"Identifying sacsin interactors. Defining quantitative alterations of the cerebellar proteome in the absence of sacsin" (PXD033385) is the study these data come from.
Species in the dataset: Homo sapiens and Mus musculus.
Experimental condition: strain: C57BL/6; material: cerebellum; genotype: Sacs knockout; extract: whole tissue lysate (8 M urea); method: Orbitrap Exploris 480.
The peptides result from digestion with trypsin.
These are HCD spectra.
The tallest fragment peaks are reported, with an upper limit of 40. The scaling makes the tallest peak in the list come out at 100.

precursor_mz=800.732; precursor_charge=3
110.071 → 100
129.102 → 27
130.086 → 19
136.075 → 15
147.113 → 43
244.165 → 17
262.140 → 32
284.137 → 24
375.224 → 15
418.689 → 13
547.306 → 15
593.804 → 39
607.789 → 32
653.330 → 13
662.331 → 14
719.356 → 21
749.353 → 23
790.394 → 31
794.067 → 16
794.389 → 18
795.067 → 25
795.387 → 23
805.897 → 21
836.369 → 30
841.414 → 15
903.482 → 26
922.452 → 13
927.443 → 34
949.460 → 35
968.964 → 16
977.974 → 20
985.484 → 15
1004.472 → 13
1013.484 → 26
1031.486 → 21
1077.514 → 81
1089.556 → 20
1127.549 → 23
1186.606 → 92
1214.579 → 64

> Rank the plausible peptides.
RFTCEQALQHPWIAGDTALDK
Estimated confidence: 0.99

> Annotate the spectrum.
y1+ +K = 147.113, y2+ +D = 262.140, y3+ +L = 375.224, y5+ +TA = 547.306, y6+ +D = 662.331, y7+ +G = 719.356, y8+ +A = 790.394, y9+ +I = 903.482, y10+ +W = 1089.556, y11+ +P = 1186.606, y11++ = 593.804, b7+ = 836.369, b7++ = 418.689, b8+ +L = 949.460, b9+ +Q = 1077.514, b10+ +H = 1214.579, b10++ = 607.789, b12++ +PW = 749.353, b13++ +I = 805.897, b14++ +A = 841.414, b16++ +GD = 927.443, b17++ +T = 977.974, b18++ +A = 1013.484, b20++ +LD = 1127.549, y1-H2O+ = 129.102, y1-NH3+ = 130.086, y12-H2O++ = 653.330, b17-H2O++ = 968.964, b18-H2O++ = 1004.472, parent-NH3+++ = 795.067, PW internal = 284.137, Imm-H = 110.071

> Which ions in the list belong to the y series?
y1, y2, y3, y5, y6, y7, y8, y9, y10 and y11.